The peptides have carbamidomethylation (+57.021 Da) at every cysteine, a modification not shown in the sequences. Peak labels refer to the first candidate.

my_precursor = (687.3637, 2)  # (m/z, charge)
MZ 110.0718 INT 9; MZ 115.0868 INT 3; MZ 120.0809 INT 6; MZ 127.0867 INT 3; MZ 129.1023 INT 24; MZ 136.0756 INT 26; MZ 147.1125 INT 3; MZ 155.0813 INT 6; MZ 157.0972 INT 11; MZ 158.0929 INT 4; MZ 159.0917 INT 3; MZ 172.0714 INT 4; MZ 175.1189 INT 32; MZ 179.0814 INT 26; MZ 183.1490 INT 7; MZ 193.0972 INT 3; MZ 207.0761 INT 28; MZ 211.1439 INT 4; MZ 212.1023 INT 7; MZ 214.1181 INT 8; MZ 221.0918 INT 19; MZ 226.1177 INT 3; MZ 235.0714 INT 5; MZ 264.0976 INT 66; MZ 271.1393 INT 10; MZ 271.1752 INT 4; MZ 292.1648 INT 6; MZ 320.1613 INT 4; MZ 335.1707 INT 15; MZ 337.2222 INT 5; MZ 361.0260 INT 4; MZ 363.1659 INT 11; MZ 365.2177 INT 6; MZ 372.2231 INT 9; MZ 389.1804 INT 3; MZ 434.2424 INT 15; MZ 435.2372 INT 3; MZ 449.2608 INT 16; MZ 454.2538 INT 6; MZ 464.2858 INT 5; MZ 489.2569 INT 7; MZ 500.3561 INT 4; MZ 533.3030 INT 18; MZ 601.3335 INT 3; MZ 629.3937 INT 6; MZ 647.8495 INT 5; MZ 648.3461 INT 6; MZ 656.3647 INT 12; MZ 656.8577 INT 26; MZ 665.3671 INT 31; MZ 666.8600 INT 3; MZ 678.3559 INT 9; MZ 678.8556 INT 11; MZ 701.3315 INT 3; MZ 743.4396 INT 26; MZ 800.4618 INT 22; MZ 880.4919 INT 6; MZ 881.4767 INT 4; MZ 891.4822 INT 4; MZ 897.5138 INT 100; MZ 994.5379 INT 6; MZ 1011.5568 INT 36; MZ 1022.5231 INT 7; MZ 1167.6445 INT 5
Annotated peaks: 175.12 y(1) +R; 533.30 y(5); 743.44 y(7) +PI; 372.22 y(7)^2; 800.46 y(8) +G; 897.51 y(9) +P; 449.26 y(9)^2; 1011.56 y(10) +N; 1167.64 y(12) +GV; 207.08 b(1) +(carb)-Y; 264.10 b(2) +G; 363.17 b(3) +V; 158.09 y(1)-NH3; 880.49 y(9)-NH3; 994.54 y(10)-NH3; 179.08 a(1); 335.17 a(3); 678.36 p-H2O^2; 127.09 internal-PG-CO; 129.10 internal-GV-CO; 155.08 internal-PG; 157.10 internal-GV; 183.15 internal-PI-CO; 211.14 internal-PI; 212.10 internal-NP; 214.12 internal-VN; 271.14 internal-GVN; 365.22 internal-PGPI; 464.29 internal-PGPIV; 136.08 imm(Y); 678.86 p-H2O^2 13C
What it could be:
1) (carb)-YGVNPGPIVGTTR - confident, 99%
Molecular formula: C60H96N18O19
Monoisotopic mass: 1372.7099 Da
Intensity explained: 71%
Backbone bonds with an ion: 8 of 12
Organism: Homo sapiens
Measured neutral mass: 1372.713 Da
Order not shown by the fragments: P7-I8, V9-T12

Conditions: The sample was prepared from Homo sapiens. Recorded for this sample: material: lung tissue; clinical group: lung squamous cell carcinoma tumor; method: label-free LC-MS/MS, Q Exactive, basic reversed-phase fractionation; fraction: bRPLC fraction 04. Digestion: trypsin. Fragmentation used: HCD.